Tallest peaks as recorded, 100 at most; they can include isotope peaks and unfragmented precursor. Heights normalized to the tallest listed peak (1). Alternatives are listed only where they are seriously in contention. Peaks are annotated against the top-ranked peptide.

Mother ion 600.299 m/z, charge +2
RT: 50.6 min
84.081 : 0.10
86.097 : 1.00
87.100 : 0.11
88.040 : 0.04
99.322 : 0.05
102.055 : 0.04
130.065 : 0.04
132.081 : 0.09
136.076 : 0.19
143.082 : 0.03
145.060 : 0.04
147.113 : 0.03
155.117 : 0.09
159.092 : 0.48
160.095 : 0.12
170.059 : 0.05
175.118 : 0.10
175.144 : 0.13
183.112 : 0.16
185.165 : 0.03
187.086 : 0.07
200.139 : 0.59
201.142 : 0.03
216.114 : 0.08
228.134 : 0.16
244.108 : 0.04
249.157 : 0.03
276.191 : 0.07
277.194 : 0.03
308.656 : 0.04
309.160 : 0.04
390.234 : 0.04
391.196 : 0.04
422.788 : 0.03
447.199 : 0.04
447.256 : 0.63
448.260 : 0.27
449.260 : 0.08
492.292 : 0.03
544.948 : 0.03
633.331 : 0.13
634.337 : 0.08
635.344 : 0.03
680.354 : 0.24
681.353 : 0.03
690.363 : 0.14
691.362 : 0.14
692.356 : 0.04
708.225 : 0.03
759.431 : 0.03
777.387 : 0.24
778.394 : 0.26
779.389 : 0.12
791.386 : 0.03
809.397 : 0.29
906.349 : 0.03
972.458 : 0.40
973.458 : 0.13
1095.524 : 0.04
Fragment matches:
175.118 y1 +R
492.292 y4 +GFI
680.354 y6 +GM
809.397 y7 +E
972.458 y8 +Y
228.134 b2 +NL
391.196 b3 +Y
791.386 y7-18
200.139 a2
86.097 imm L/I
102.055 imm E
136.076 imm Y
87.100 imm L/I M+1
201.142 a2 M+1
681.353 y6 M+1
973.458 y8 M+1
Potential peptides:
1. NLYEGMGFIR (98%)
PTMs: none; Formula: C54H82N14O15S; Calculated mass: 1198.5805 Da; Bonds covered: 5 of 9; Termini: one end was not made by the enzyme; Order not shown by the fragments: N1-L2, G5-M6, G7-I9

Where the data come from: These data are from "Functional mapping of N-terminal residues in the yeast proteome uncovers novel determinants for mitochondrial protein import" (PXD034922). The sample analysed here came from Saccharomyces cerevisiae. The study tests whether N-terminal acetyltransferases NatA, NatB and NatC bind translating ribosomes that make specific sets of proteins, especially mitochondrial precursors for NatC. Protein A-tagged catalytic subunits (Ard1p, Nat3p, Mak3p) were immunoprecipitated by selective translating ribosome affinity purification, with an untagged strain as control. Co-purified proteins were identified by label-free LC-MS/MS in two independent experiments. Sample conditions: strain: BY4741; material: cells; genotype: MAK3-protein A tagged; treatment: bait Mak3p (NatC); extract: IgG affinity purification of translating ribosomes (sel-TRAP). Protease for the digest: trypsin. Instrument used: Q Exactive. Fragmentation used: HCD.